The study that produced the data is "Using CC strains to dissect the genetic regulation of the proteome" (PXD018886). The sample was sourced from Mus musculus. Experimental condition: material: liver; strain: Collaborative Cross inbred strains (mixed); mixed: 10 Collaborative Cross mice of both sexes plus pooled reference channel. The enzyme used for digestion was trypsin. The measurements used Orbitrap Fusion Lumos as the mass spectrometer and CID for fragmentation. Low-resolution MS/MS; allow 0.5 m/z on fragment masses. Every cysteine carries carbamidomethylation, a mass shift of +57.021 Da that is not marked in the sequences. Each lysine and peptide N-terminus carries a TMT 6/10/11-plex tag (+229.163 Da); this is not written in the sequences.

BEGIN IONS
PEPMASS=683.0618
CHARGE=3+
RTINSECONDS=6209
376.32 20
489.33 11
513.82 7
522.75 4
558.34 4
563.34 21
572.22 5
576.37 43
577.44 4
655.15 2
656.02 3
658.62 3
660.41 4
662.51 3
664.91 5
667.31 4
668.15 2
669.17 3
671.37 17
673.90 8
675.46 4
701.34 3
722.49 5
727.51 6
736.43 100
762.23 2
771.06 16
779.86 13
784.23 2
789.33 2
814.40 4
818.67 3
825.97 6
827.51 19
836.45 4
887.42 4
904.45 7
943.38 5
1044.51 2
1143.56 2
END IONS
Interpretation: GVDSILETVDNVSLK, probability 99%
Modified residues: only the fixed ones; Theoretical neutral mass: 2046.1614 Da; Error: +1.0 ppm; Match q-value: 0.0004; Source protein: Coiled-coil domain-containing protein R3HCC1L (R3hcc1l, Q8BJM3); Order not shown by the fragments: G1-I5
Peak assignments: 376.32 = y1, 489.33 = y2, 576.37 = y3, 675.46 = y4, 789.33 = y5, 904.45 = y6, 673.90 = y10^2, 701.34 = b5, 814.40 = b6, 943.38 = b7, 1044.51 = b8, 522.75 = b8^2, 1143.56 = b9, 736.43 = b12^2, 779.86 = b13^2, 836.45 = b14^2, 558.34 = y3-H2O, 513.82 = b8-H2O^2, 563.34 = b9-H2O^2, 727.51 = b12-H2O^2, 771.06 = b13-H2O^2, 827.51 = b14-H2O^2, 577.44 = y3 iso1